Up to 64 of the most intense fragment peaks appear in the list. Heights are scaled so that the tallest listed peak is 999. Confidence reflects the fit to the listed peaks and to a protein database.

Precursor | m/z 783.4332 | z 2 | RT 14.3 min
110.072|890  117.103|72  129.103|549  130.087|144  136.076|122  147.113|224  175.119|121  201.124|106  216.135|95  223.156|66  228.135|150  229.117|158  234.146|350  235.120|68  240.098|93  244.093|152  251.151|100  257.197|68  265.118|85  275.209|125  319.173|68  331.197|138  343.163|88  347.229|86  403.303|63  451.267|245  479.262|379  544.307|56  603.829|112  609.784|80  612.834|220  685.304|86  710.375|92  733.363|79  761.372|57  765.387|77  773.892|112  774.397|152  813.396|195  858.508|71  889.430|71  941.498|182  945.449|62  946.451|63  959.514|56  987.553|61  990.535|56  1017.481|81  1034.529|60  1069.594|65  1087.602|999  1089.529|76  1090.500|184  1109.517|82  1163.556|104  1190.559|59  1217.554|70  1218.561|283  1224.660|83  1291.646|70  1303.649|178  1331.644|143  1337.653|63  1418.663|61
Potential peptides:
* DLLHPSLEEEKKK 99%
Precursor error: +3.7 ppm | Intensity explained: 55% | Bond coverage: 8 of 12 | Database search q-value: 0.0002 | Taxon: Homo sapiens | Precursor neutral mass: 1564.852 Da | Residues the ladder does not order: D1-L2, S6-E9
Fragment ions:
* 1087.602 = y(9)
* 110.072 = imm(H)
* 129.103 = y(1)-H2O
* 479.262 = b(4)
* 451.267 = a(4)
* 147.113 = y(1)
* 612.834 = y(10)^2+
* 229.117 = b(2)
* 130.087 = y(1)-NH3
* 275.209 = y(2)
* 603.829 = y(10)-H2O^2+
* 201.124 = a(2)
* 1163.556 = b(10)
* 251.151 = int(LH)
* 710.375 = b(12)^2+
* 685.304 = int(PSLEEE)
* 1224.660 = y(10)
* 1291.646 = b(11)
* 257.197 = y(2)-H2O
* 235.120 = int(HP)
* 223.156 = int(LH-CO)
* 1069.594 = y(9)-H2O
* 403.303 = y(3)
* 1034.529 = b(9)
* 990.535 = y(8)
* 544.307 = y(9)^2+

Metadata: Source species: Homo sapiens. Experimental condition: strain: HEK293T; material: cells; treatment: bait: NME4. Peptides were generated by digestion with trypsin. Peptides were fragmented with HCD and the spectra were recorded on Q Exactive HF.